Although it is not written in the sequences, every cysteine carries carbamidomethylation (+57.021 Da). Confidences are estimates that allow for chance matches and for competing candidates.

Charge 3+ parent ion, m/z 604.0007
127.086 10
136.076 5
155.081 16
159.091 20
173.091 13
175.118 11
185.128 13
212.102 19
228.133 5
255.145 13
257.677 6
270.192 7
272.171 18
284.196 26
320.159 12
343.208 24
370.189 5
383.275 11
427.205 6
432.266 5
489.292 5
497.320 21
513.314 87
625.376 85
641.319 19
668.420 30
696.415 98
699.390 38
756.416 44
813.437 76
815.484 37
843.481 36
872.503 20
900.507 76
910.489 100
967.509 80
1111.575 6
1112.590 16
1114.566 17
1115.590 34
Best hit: RILNQAFGPGGWGLAPR
Probability: 0.99
Molecular formula: C83H128N26O20
Mass error: +0.2 ppm
Backbone bonds with an ion: 14 of 16
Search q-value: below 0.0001
Protein: Mitochondrial genome maintenance protein MGM101 (SMACR_00727, A0A8S8ZY26)
Taxon: Sordaria macrospora
Neutral mass: 1808.980 Da
Order not shown by the fragments: R1-I2, G13-L14
Ions assigned: 127.086 [b2-NH3++], 155.081 [int(GP)], 159.091 [imm(W)], 175.118 [y1], 185.128 [int(LA)], 212.102 [int(GPG)], 228.133 [int(LN)], 255.145 [y2-NH3], 270.192 [b2], 272.171 [y2], 343.208 [y3], 383.275 [b3], 497.320 [b4], 513.314 [y5], 625.376 [b5], 668.420 [a6], 696.415 [b6], 699.390 [y6], 756.416 [y7], 813.437 [y8], 815.484 [a7], 843.481 [b7], 872.503 [a8], 900.507 [b8], 910.489 [y9], 967.509 [y10]

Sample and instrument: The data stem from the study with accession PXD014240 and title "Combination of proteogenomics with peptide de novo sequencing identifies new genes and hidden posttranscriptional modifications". Organism of origin: Sordaria macrospora. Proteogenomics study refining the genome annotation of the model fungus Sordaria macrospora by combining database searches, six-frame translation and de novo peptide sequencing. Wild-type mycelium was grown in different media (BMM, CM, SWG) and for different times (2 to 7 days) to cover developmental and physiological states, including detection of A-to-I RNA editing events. Sample details: strain: R19027 (wild type); genotype: wild type; genome: PRJNA391581; material: mycelium; time: 7 days; medium: BMM liquid medium; method: trypsin digestion, pH 8. Cleavage enzyme: trypsin.